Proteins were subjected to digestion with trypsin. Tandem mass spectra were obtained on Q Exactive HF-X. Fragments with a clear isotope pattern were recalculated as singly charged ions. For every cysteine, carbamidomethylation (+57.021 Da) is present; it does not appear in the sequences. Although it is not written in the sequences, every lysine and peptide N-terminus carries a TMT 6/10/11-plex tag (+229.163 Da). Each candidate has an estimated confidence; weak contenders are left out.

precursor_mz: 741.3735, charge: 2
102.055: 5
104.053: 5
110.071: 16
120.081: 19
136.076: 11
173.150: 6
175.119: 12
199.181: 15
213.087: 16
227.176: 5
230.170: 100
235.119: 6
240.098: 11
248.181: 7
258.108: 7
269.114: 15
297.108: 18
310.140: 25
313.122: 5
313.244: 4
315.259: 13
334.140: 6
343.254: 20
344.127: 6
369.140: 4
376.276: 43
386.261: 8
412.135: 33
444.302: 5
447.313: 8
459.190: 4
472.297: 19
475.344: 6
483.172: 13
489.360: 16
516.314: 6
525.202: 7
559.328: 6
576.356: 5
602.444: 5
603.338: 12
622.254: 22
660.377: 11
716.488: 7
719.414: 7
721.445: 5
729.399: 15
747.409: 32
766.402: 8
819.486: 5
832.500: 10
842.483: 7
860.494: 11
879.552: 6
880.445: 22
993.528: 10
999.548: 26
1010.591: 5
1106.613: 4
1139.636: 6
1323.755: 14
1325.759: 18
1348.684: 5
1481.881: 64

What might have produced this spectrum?
1) ISETSLPPDMY | secure, 98%

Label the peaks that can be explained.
{"y(2)": 313.12, "y(4)": 525.20, "y(5)": 622.25, "b(1)": 343.25, "b(3)": 559.33, "b(4)": 660.38, "b(5)": 747.41, "b(6)": 860.49, "b(5)-H2O": 729.40, "b(6)-H2O": 842.48, "a(1)": 315.26, "a(5)": 719.41, "a(6)": 832.50, "Imm-E": 102.06, "Imm-M": 104.05, "Imm-Y": 136.08, "cleaved tag": 230.17}

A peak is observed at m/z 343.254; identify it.
The peak at m/z 343.254 belongs to b(1), i.e. the first residue (I), charge 1+.